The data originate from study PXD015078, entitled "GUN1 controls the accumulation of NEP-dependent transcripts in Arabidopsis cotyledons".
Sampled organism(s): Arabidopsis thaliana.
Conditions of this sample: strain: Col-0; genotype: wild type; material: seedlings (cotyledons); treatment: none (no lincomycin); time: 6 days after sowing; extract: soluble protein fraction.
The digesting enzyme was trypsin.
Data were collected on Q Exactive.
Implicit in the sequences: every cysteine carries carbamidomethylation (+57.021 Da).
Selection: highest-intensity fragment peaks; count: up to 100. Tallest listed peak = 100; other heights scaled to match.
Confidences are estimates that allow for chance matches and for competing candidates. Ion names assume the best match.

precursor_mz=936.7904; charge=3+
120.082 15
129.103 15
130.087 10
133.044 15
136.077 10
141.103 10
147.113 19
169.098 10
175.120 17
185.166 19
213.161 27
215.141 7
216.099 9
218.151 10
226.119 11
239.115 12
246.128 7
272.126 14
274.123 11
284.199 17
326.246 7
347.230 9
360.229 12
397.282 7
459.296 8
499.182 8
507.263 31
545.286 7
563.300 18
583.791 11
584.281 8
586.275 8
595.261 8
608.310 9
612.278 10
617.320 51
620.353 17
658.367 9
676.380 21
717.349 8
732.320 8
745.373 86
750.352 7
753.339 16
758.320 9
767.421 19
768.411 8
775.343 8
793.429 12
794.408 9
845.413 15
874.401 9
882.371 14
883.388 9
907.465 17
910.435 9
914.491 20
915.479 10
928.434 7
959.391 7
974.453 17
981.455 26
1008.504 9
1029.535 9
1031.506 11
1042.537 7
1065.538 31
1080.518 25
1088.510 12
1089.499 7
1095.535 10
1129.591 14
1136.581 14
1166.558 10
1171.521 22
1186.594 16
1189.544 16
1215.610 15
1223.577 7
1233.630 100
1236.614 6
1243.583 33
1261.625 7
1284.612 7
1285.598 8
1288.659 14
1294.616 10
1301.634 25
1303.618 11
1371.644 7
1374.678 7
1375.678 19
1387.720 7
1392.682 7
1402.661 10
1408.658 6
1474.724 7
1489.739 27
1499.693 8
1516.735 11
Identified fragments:
147.113	y1 +K
218.151	y2 +A
360.229	y4 +AA
459.296	y5 +V
793.429	y8 +GNY
907.465	y9 +N
1008.504	y10 +T
1065.538	y11 +G
1136.581	y12 +A
1233.630	y13 +P
617.320	y13(2+)
213.161	b2 +LV
326.246	b3 +I
717.349	b6 +CCA
845.413	b7 +Q
974.453	b8 +E
1088.510	b10 +GG
1189.544	b11 +T
129.103	y1-H2O
130.087	y1-NH3
1215.610	y13-H2O
608.310	y13-H2O(2+)
1489.739	y15-NH3
745.373	y15-NH3(2+)
1171.521	b11-H2O
1284.612	b12-H2O
1285.598	b12-NH3
185.166	a2
141.103	internal PA-CO
169.098	internal PA
215.141	internal TL
216.099	internal TN
226.119	internal PAG
246.128	internal IC-CO
274.123	internal IC
133.044	imm C(cam)
136.077	imm Y
Proposed sequence: LVICCAQEGGTLCLPAGTNGNYVAAAK
Match probability: 99%
Theoretical neutral mass: 2807.3405 Da
Share of listed intensity explained: 48%
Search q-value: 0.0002
Residues whose order the peaks leave open: L1-V2, C4-A6, L12-L14, G20-Y22